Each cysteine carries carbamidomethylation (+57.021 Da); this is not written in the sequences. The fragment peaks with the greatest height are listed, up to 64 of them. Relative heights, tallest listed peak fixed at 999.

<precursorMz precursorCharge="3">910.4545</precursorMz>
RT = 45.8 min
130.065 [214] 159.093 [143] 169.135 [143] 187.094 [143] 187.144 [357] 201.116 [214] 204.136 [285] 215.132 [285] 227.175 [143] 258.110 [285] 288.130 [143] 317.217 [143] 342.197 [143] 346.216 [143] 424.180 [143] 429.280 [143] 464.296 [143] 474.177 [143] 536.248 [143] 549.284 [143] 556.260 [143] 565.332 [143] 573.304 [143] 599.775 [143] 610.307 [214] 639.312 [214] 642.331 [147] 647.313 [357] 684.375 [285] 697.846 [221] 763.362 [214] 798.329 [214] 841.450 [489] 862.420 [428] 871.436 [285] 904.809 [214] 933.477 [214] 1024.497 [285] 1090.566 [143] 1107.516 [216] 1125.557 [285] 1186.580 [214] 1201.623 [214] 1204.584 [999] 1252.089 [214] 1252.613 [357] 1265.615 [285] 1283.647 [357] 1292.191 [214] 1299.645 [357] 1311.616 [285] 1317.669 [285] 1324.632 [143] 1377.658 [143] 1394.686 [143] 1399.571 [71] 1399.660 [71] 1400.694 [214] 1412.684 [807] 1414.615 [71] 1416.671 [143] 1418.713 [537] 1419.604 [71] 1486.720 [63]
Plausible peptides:
#1 ILDEGRPDGATWTLDTFFETFIGK | almost certain, 99%
Mods: none | Molecular formula: C126H185N29O39 | Monoisotopic mass: 2728.3384 Da | Bond coverage: 14 of 23 | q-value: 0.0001 | Observed mass: 2728.342 Da | Order not fixed by the main ion series: E4-R6, P7-A10, D15-T16, F18-E19, G23-K24
Assigned peaks:
204.136 y_2 +GK
317.217 y_3 +I
464.296 y_4 +F
565.332 y_5 +T
841.450 y_7 +FE
1204.584 y_10 +DTF
1317.669 y_11 +L
1418.713 y_12 +T
1252.089 y_22++
227.175 b_2 +IL
342.197 b_3 +D
684.375 b_6 +EGR
1024.497 b_10
1125.557 b_11 +T
1311.616 b_12 +W
1412.684 b_13 +T
871.436 b_16++ +LDT
1186.580 y_10-H2O
1299.645 y_11-H2O
1400.694 y_12-H2O
647.313 b_12-H2O++
1394.686 b_13-H2O
697.846 b_13-H2O++
862.420 b_16-H2O++
159.093 imm W

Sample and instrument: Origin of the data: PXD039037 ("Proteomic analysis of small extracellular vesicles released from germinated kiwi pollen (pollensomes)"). Sample origin: Actinidia chinensis. EVs pelleted by ultracentrifugation (100000 g) from germination medium, lysed in RIPA, S-trap trypsin digestion, RP-HPLC (C18 microflow) on TripleTOF 6600+, data-dependent acquisition (Top 30). Conditions of this sample: material: extracellular vesicles from pollen; treatment: germinated pollen; medium: germination medium (10% sucrose, boric acid, calcium nitrate). Digest: trypsin. The spectra were recorded on TripleTOF 6600.